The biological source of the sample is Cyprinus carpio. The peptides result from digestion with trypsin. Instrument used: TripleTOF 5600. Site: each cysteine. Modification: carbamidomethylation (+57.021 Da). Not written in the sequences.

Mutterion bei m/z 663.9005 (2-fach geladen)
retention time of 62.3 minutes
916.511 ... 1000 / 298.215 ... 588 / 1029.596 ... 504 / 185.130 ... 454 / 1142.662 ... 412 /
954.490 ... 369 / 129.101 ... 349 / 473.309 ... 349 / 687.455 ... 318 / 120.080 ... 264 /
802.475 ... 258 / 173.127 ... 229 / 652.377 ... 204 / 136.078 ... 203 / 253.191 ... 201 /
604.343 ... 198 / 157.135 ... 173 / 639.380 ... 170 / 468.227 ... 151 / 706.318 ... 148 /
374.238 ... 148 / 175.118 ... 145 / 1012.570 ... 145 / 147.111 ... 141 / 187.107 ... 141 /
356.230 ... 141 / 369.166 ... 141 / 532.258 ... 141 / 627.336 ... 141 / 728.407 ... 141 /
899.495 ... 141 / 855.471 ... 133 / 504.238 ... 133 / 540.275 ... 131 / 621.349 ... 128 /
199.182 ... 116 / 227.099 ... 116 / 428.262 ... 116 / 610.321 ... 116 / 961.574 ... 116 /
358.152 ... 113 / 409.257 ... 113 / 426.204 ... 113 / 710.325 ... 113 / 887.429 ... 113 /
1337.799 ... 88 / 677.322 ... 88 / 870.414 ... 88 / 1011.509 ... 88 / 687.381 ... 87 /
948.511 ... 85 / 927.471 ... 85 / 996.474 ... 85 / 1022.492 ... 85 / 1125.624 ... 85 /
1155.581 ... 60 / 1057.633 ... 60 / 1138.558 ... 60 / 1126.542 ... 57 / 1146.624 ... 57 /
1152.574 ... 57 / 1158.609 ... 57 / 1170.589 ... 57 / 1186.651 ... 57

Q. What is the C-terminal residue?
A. Lysine (K).

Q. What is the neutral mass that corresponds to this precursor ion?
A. Using (m/z − 1.00728) × 2, the mass is 1325.786 Da.

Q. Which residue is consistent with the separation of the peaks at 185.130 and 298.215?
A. The gap is 113.085, which matches leucine or isoleucine (L/I), residue mass 113.084.

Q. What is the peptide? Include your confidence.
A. ALLLNDTLVQVK
Certainty: very high, 99%

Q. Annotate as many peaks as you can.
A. y_1-H2O at 129.101 | y_1 at 147.111 | a_2 at 157.135 | b_2 at 185.130 | b_3 at 298.215 | y_3-H2O at 356.230 | y_3 at 374.238 | y_4 at 473.309 | y_7 at 802.475 | y_8-NH3 at 899.495 | y_8 at 916.511 | y_9-NH3 at 1012.570 | y_9 at 1029.596 | y_10 at 1142.662